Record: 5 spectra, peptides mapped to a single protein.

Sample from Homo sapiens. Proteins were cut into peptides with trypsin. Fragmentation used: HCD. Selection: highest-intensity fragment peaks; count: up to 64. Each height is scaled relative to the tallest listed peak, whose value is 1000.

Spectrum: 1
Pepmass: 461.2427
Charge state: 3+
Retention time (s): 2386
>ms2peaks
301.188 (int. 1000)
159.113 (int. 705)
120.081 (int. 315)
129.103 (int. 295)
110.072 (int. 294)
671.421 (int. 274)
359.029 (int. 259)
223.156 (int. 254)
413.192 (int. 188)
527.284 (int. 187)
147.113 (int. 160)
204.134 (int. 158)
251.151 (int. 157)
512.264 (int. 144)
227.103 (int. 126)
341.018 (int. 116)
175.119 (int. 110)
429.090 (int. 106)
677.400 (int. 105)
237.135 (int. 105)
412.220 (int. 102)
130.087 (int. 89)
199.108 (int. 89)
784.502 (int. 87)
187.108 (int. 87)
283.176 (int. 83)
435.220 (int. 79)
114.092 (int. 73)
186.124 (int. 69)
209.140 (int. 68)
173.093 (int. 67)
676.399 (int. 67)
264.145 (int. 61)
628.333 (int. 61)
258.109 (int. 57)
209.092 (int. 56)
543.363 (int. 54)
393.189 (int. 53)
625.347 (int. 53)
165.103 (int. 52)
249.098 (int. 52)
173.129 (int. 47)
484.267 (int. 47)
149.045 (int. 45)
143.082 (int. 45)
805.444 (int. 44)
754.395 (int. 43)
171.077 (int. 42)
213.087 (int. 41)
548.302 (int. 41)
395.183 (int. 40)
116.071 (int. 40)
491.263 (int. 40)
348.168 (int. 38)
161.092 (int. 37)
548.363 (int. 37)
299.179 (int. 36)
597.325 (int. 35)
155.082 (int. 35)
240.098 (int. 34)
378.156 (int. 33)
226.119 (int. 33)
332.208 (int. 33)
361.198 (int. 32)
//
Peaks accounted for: Imm-H 110.072, Imm-F 120.081, y1-18 129.103, y1-17 130.087, y1 147.113, int. PG 155.082, y2-18 186.124, y2-17 187.108, int. TP 199.108, y2 204.134, int. PE-18 209.092, int. HV-28 209.140, int. PE 227.103, int. HV 237.135, y5^2+ 264.145, y3-18 283.176, y3 301.188, b3-18 395.183, y4-18 412.220, b3 413.192, a4 484.267, b4 512.264, y5 527.284, b5 625.347, y6 628.333, b6 754.395
Putative peptide: FQHVIETPEPGK
Certainty: near certain

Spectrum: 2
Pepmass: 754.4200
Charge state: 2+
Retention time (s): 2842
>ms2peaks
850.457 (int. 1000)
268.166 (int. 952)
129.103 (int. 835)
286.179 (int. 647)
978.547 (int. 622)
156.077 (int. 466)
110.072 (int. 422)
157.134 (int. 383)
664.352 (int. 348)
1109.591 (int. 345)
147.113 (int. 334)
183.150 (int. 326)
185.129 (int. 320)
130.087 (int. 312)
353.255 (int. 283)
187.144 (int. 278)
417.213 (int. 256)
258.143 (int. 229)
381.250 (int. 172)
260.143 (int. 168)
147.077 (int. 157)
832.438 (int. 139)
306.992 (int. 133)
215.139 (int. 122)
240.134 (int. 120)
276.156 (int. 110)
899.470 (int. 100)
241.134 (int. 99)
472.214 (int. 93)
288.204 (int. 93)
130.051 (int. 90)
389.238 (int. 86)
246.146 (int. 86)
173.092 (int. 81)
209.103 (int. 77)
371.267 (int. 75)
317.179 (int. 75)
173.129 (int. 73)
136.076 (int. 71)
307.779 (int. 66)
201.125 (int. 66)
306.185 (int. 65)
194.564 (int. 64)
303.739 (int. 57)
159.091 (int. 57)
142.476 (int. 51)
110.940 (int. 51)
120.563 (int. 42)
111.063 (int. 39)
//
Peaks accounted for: y1-18 129.103, y1-17 130.087, y1 147.113, a2 157.134, int. AT 173.092, int. SL-28 173.129, b2 185.129, int. TL-28 187.144, int. SL 201.125, int. TL 215.139, y2-18 258.143, int. MK 260.143, b3-18 268.166, y2 276.156, b3 286.179, b4-18 381.250, y3 389.238, y8-17^2+ 417.213, y6 664.352, y8-18 832.438, y8 850.457, y9 978.547, y10 1109.591
Putative peptide: IATLMKSVSTSLEK
Certainty: very likely

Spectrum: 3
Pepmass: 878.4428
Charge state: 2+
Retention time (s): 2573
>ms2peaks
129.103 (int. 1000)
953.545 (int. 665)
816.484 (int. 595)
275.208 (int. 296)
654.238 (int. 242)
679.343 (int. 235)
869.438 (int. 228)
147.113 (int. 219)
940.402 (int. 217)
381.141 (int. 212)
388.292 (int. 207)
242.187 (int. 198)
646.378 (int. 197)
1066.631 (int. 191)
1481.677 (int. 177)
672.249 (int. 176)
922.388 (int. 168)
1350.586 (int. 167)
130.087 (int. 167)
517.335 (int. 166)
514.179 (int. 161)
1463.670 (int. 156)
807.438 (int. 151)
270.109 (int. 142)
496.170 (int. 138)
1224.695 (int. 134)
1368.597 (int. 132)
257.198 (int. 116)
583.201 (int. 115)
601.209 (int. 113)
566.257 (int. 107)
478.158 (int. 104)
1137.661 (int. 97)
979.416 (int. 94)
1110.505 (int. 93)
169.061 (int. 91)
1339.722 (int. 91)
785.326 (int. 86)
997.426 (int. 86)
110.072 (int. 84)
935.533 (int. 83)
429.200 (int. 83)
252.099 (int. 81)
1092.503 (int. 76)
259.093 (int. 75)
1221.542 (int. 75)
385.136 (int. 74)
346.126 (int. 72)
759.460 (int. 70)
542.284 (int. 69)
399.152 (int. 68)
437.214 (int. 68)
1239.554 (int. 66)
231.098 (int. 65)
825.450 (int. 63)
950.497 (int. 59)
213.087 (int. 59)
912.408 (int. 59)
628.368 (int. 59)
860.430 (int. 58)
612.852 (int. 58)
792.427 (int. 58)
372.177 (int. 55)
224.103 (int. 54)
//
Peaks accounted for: Imm-H 110.072, y1-18 129.103, y1-17 130.087, y1 147.113, b2-18 169.061, int. TE-18 213.087, int. TE 231.098, int. LK 242.187, y2-18 257.198, int. EE 259.093, b3-18 270.109, y2 275.208, int. TED 346.126, int. IEE 372.177, y3 388.292, b4-18 399.152, int. GIEE 429.200, int. HGIE 437.214, b5-18 514.179, y4 517.335, b6-18 601.209, y11^2+ 612.852, y5-18 628.368, y5 646.378, b7-18 672.249, y6 759.460, b8-18 785.326, y7 816.484, prec-18^2+ 869.438, a9 912.408, b9-18 922.388, y8-18 935.533, b9 940.402, y8 953.545, b10-18 979.416, b10 997.426, y9 1066.631, b11-18 1092.503, b11 1110.505, y10 1137.661, b12-18 1221.542, y11 1224.695, b12 1239.554, y12 1339.722, b13-18 1350.586, b13 1368.597, b14-18 1463.670, b14 1481.677
Putative peptide: EGTEDSALHGIEELKK
Certainty: near certain

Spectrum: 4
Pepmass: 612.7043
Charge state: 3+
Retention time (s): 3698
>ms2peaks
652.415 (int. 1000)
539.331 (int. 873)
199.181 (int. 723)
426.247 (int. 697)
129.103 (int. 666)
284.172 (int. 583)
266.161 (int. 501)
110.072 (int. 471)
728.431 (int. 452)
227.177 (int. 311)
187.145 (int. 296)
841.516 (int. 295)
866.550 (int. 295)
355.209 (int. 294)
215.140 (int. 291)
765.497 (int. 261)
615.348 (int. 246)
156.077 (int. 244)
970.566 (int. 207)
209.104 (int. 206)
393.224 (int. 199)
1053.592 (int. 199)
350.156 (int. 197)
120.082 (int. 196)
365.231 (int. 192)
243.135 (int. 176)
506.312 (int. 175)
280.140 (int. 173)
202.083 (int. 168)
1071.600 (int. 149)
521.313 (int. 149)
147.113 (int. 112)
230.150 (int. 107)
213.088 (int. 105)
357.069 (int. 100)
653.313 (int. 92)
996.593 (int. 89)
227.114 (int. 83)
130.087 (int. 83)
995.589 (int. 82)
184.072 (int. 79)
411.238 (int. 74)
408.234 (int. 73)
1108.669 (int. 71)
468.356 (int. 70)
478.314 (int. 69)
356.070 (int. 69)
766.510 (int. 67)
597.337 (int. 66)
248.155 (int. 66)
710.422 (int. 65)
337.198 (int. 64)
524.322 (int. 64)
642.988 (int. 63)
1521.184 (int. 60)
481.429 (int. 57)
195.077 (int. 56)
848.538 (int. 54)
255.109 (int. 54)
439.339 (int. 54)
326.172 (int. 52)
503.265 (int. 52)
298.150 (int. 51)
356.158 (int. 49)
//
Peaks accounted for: Imm-H 110.072, y1-18 129.103, y1-17 130.087, y1 147.113, b3-18 184.072, int. TL-28 187.145, int. IL-28 199.181, b3 202.083, int. AH 209.104, int. TL 215.140, int. IL 227.177, int. TK 230.150, int. LE 243.135, b4-18 255.109, y2-18 266.161, int. AAH 280.140, y2 284.172, y3-18 337.198, y3 355.209, b5-18 356.158, int. LAAH 393.224, y4-18 408.234, y4 426.247, int. KILL 468.356, y5 539.331, b7-18 597.337, b7 615.348, y6 652.415, b8-18 710.422, b8 728.431, y7 765.497, b9 841.516, y8-18 848.538, y8 866.550, b10 970.566, y9 995.589, y9 13C 996.593, b11-18 1053.592, b11 1071.600, y10 1108.669
Putative peptide: GGSATKILLETLLLAAHK
Certainty: near certain

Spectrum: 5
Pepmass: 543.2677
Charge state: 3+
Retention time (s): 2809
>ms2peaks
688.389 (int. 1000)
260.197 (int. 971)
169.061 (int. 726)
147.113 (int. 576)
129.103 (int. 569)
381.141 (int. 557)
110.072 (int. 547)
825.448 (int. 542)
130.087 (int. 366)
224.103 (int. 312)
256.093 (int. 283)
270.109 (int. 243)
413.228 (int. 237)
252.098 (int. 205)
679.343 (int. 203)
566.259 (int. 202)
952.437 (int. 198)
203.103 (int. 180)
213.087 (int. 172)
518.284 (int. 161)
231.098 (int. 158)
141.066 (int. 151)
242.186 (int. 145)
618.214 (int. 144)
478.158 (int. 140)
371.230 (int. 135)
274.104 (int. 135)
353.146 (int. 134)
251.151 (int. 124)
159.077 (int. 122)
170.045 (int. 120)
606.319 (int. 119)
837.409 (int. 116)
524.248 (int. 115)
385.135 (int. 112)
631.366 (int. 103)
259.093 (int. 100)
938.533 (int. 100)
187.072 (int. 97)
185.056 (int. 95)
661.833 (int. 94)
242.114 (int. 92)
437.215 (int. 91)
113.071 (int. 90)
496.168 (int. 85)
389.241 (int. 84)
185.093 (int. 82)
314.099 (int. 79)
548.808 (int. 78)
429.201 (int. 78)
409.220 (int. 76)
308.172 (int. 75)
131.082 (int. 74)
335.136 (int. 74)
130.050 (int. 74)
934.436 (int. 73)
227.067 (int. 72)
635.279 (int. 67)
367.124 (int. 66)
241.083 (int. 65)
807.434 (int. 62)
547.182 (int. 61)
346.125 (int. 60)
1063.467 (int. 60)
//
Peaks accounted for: Imm-H 110.072, y1-18 129.103, y1-17 130.087, y1 147.113, a2 159.077, b2-18 169.061, b2 187.072, int. TE-28 203.103, int. TE-18 213.087, int. TE 231.098, int. EE-18 241.083, y2-18 242.186, int. LH 251.151, int. DSA-18 256.093, int. EE 259.093, y2 260.197, b3-18 270.109, int. DSA 274.104, int. LHG 308.172, int. TED 346.125, y3-18 371.230, y3 389.241, int. SALH 409.220, y7^2+ 413.228, int. GIEE 429.201, int. HGIE 437.215, y4 518.284, y10^2+ 548.808, y11^2+ 606.319, y5 631.366, y12-18^2+ 661.833, y6 688.389, y7-18 807.434, y7 825.448, y8 938.533
Putative peptide: EGTEDSALHGIEELK
Certainty: near certain

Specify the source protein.
Glucokinase regulatory protein (GCKR, Q14397).

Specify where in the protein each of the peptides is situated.
FQHVIETPEPGK (7-18), EGTEDSALHGIEELK (150-164), EGTEDSALHGIEELKK (150-165), GGSATKILLETLLLAAHK (262-279), IATLMKSVSTSLEK (313-326).

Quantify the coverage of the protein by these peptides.
Residue count: 60 covered of 625 total (10%).